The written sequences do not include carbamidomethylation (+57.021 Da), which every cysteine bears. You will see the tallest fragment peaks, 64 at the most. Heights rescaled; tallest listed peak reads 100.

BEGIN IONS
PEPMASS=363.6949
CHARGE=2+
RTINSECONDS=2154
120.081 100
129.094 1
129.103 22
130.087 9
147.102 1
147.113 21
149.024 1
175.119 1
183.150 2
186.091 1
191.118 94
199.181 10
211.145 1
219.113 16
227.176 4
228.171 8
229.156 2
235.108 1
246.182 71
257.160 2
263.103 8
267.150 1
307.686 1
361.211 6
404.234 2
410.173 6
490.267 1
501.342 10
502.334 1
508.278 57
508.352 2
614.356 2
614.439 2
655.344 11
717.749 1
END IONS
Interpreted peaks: 120.081 imm F; 191.118 a2; 246.182 y2; 508.278 y4; 129.103 y1-18; 147.113 y1; 219.113 b2; 655.344 y5; 130.087 y1-17; 263.103 int. FD; 228.171 y2-18; 361.211 y3; 410.173 int. FFD; 229.156 y2-17; 490.267 y4-18; 235.108 int. FD-28
Proposed peptide: AFFDVK - 99%
Modified residues: none | Molecular formula: C36H51N7O9 | Theoretical neutral mass: 725.3748 Da | Precursor error: +0.6 ppm | Backbone bonds with an ion: 5 of 5 | Protein: Myotubularin-related protein 5 (SBF1, O95248) | Order taken from the database: none

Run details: Taxon: Homo sapiens. The peptides result from digestion with trypsin. Fragmentation mode: HCD.